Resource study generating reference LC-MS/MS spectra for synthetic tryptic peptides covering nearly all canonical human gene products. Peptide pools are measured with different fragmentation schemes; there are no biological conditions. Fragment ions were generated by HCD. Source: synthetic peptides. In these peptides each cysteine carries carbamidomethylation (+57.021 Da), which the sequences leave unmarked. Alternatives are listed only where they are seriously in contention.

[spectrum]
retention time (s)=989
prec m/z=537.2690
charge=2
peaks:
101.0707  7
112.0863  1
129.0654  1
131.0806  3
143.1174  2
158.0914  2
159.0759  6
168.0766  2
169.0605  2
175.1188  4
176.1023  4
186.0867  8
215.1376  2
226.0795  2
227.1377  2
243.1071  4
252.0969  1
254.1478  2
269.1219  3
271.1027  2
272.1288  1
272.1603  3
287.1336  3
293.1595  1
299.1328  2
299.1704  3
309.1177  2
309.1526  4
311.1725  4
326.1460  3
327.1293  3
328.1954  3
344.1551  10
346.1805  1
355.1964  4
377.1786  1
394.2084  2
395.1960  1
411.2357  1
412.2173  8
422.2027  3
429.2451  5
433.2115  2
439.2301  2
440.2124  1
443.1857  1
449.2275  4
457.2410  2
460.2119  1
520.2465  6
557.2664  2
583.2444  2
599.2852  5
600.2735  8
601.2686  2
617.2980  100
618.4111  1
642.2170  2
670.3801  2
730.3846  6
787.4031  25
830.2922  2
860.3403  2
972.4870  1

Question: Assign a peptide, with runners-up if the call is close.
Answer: TGQGLPSSGNR, probability 99%

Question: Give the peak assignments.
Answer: 101.07: imm(Q); 112.09: imm(R-NH3); 131.08: a2; 158.09: y1-NH3; 159.08: b2; 175.12: y1; 186.09: int(GQ); 243.11: int(GQG); 269.12: b3-H2O; 287.13: b3; 299.17: int(QGL); 309.15: y6++; 326.15: b4-H2O; 327.13: b4-NH3; 344.16: b4; 346.18: y3; 355.20: int(GLPS); 394.21: y8++; 429.25: a5; 433.21: y4; 439.23: b5-H2O; 440.21: b5-NH3; 443.19: int(PSSGN); 449.23: y9-H2O++; 457.24: b5; 520.25: y5; 599.29: y6-H2O; 600.27: y6-NH3; 617.30: y6; 730.38: y7; 787.40: y8; 972.49: y10

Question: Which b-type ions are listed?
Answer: b2, b3, b4 and b5.

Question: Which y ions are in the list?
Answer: y1, y3, y4, y5, y6, y7, y8 and y10.

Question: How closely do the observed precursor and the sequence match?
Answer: A theoretical m/z of 537.2703 puts the error at -2.5 ppm.